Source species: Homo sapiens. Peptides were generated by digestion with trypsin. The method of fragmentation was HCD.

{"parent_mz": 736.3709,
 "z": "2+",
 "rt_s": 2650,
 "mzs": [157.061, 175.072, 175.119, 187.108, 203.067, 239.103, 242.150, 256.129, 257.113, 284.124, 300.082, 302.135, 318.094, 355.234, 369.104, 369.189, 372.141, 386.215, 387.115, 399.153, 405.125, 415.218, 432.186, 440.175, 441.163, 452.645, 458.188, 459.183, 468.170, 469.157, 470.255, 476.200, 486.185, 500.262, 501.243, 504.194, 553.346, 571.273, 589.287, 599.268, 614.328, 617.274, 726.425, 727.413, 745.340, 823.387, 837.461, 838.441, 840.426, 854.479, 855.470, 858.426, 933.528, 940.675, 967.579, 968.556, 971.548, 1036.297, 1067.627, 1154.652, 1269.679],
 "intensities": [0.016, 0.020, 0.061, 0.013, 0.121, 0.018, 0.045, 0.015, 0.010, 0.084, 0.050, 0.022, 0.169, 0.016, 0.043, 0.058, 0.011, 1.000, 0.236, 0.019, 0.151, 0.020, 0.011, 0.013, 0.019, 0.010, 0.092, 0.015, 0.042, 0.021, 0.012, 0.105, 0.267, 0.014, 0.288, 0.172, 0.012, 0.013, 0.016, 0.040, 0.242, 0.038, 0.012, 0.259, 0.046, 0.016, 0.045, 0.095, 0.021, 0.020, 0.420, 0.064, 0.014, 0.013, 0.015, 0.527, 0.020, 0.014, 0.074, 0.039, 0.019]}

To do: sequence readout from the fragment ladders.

The precursor ion at m/z 736.3709 carries charge 2+, so its neutral mass is 1470.727 Da.

From the C-terminus, the y series, with water plus one proton (19.018) as its origin:
y1 175.119: +156.101 = R
y3 386.215: +211.096 = a gap (could be N + P, in either order)
y4 501.243: +115.028 = a gap consistent with D
y5 614.328: +113.085 = L/I
y6 727.413: +113.085 = L/I
y7 855.470: +128.057 = Q
y8 968.556: +113.086 = L/I
y9 1067.627: +99.071 = V
y10 1154.652: +87.025 = S
y11 1269.679: +115.027 = D
Beyond the last y ion, up to the whole peptide (MH+): 202.06 = a gap (could be D + S, in either order)

b ladder from the N-terminus, baseline proton = 1.007:
b2 203.067: +202.060 = a gap (could be A + M, or D + S, in either order)
b3 318.094: +115.027 = D
b4 405.125: +87.031 = S
b5 504.194: +99.069 = V
b6 617.274: +113.080 = L/I
b7 745.340: +128.066 = Q
b8 858.426: +113.086 = L/I

These steps get as far as {202.060}DSVLQLL{115.028}{211.096}R, leaving the gaps open. Read L as L or I.

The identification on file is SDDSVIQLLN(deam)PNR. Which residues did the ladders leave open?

SD accounts for the 202.060 gap (calc. 202.059).
N(deam) accounts for the 115.028 gap (calc. 115.027).
PN accounts for the 211.096 gap (calc. 211.096).
Whole peptide: calculated 1470.731 Da, measured 1470.727.

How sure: 99%
Assignments: 386.215 = y3, 968.556 = y8, 855.470 = y7, 501.243 = y4, 486.185 = b5-H2O, 727.413 = y6, 614.328 = y5, 387.115 = b4-H2O, 504.194 = b5, 318.094 = b3, 405.125 = b4, 203.067 = b2, 476.200 = a5, 838.441 = y7-NH3, 284.124 = DSV-H2O internal, 1067.627 = y9, 858.426 = b8, 175.119 = y1, 369.189 = y3-NH3, 300.082 = b3-H2O, 745.340 = b7, 242.150 = IQ internal, 599.268 = b6-H2O, 1154.652 = y10, 617.274 = b6, 302.135 = DSV internal, 175.072 = a2, 415.218 = DSVI internal, 1269.679 = y11, 355.234 = IQL internal, 589.287 = a6, 187.108 = SV internal